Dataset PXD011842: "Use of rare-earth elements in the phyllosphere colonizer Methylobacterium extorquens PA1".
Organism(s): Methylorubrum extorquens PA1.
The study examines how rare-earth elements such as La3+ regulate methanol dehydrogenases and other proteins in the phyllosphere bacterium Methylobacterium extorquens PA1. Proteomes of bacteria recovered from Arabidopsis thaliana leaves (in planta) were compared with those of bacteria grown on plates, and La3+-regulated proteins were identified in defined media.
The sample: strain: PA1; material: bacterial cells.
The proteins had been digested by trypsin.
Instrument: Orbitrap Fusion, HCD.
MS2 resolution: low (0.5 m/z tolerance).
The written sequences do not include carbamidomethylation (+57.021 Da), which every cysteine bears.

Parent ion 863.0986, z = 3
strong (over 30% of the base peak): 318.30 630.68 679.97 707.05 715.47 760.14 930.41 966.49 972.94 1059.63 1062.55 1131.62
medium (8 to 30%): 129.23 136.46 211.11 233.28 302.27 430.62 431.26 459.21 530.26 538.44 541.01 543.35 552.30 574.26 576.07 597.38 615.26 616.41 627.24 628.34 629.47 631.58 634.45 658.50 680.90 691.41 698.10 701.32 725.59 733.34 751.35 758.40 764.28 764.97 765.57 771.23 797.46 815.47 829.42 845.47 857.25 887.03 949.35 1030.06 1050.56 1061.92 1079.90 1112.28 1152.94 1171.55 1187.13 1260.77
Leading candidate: YDSVHGRFPAEVAVEGDDIVINGK, probability 0.99
PTMs: none | Chemical formula: C114H175N31O38 | Theoretical neutral mass: 2586.2714 Da | Matched intensity: 41% | Bond coverage: 10 of 23 | Neutral mass: 2586.274 Da
Assignments: b12++ 679.97, b11++ 630.68, b18++ 972.94, b13++ 715.47, y9+ 930.41, y10+ 1059.63, y3+ 318.30, parent-H2O+++ 857.25, y12++ 615.26, y7+ 758.40, y17++ 887.03, b15++ 829.42, a5+ 574.26, b7-H2O+ 797.46, y4+ 431.26, y1-H2O+ 129.23, b7+ 815.47, y15++ or b14++ 764.97